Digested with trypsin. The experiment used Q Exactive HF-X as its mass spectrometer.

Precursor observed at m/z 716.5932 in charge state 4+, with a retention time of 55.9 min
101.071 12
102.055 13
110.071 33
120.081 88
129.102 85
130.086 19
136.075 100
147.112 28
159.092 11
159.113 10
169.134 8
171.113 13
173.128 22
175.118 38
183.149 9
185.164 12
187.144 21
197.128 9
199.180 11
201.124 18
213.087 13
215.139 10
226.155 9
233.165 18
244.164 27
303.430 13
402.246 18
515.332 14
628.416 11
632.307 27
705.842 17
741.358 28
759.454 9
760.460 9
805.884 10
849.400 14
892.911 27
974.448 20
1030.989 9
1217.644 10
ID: FIEDAQVLYSSEAFPTNFRDSEAAR (90%)
Theoretical neutral mass: 2862.3461 Da; Error: -0.8 ppm; Cleavages seen: 9 of 24; Neutral mass: 2862.344 Da
Peak identities: imm. Q = 101.071 | imm. E = 102.055 | imm. F = 120.081 | imm. Y = 136.075 | y1 = 175.118 | a2 = 233.165 | y11²⁺ = 632.307 | y12²⁺ = 705.842 | y13²⁺ = 741.358 | y14²⁺ = 805.884 | y15²⁺ = 849.400 | y16²⁺ = 892.911 | y17²⁺ = 974.448 | y18²⁺ = 1030.989